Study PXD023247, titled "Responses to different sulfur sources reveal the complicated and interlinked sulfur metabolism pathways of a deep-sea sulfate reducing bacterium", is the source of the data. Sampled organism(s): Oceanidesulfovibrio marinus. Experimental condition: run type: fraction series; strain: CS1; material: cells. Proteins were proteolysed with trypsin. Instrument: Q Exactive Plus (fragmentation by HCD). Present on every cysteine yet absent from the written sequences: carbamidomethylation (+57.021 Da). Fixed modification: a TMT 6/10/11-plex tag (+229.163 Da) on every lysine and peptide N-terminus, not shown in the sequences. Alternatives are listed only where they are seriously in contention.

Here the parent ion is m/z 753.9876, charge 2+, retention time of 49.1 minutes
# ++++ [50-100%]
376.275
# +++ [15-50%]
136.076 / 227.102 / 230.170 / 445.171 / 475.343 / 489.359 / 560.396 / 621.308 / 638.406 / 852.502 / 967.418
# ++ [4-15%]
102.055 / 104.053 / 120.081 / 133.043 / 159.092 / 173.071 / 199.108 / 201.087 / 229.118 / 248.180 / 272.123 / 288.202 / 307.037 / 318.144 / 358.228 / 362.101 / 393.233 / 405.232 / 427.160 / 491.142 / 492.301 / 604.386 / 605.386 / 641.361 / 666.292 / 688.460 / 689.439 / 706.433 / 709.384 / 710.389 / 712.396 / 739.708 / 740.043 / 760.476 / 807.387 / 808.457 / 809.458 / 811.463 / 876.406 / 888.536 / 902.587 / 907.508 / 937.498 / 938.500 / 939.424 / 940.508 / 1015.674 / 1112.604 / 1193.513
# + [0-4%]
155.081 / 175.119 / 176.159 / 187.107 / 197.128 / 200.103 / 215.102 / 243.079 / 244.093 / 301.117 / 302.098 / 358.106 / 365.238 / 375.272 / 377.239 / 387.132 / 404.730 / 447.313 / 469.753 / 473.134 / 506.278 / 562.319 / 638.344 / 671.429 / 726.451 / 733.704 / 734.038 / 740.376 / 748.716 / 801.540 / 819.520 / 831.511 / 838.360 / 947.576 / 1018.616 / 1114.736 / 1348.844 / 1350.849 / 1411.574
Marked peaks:
ion	m/z
imm Y	136.076
tag ion	230.170
a1	365.238
y1	376.275
b1	393.233
y2	489.359
b2	492.301
y3	560.396
b3	605.386
y4-NH3	671.429
y4	688.460
b4	706.433
y5	801.540
b5	819.520
y6	902.587
b6	947.576
y7	1015.674
b7	1018.616
y8	1114.736
Peptide call: YVITIQALK
Estimated confidence: 99%
Monoisotopic mass: 1505.9587 Da
Error: +1.3 ppm
Share of listed intensity explained: 33%
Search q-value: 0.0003
Taxon: Oceanidesulfovibrio marinus
Precursor neutral mass: 1505.961 Da
Residues the ladder does not order: none